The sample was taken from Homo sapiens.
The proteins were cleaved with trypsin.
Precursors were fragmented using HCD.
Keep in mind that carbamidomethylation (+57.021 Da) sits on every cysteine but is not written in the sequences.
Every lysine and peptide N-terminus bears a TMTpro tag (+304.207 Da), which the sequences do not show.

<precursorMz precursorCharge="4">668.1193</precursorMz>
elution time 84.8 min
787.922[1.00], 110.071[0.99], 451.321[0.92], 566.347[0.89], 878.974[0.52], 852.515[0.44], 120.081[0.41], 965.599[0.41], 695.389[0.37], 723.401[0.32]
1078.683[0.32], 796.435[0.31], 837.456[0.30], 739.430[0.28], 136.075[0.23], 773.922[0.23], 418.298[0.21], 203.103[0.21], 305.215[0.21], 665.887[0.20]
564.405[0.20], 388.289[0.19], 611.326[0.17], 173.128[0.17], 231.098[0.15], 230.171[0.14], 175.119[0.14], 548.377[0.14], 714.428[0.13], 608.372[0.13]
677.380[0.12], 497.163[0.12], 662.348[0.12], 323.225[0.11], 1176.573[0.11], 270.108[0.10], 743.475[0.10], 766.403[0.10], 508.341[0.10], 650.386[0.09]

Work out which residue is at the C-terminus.
Lysine [K].

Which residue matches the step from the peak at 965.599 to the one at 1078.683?
Observed difference: 113.084. Matching residue: leucine or isoleucine (L/I). Residue mass: 113.084.

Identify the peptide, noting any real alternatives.
1. IYSALILHDDEVTVTEDK 0.99

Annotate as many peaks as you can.
| m/z | ion |
|---|---|
| 787.922 | b11 2+ |
| 110.071 | imm. H |
| 451.321 | y1 |
| 566.347 | y2 |
| 878.974 | b13-H2O 2+ |
| 852.515 | b5 |
| 965.599 | b6 |
| 695.389 | y3 |
| 723.401 | b10 2+ |
| 1078.683 | b7 |
| 796.435 | y4 |
| 837.456 | b12 2+ |
| 739.430 | b4 |
| 136.075 | imm. Y |
| 418.298 | b1 |
| 203.103 | internal TE-CO |
| 305.215 | whole tag |
| 665.887 | b9 2+ |
| 231.098 | internal TE |
| 608.372 | b8 2+ |
| 677.380 | y3-H2O |
| 497.163 | internal HDDE |
| 650.386 | b3-H2O |

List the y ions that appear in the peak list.
y1, y2, y3 and y4.

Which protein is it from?
Large ribosomal subunit protein P1 (RPLP1, P05386), residues 10 to 27.

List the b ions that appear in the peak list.
b1, b4, b5, b6, b7, b8, b9, b10, b11 and b12.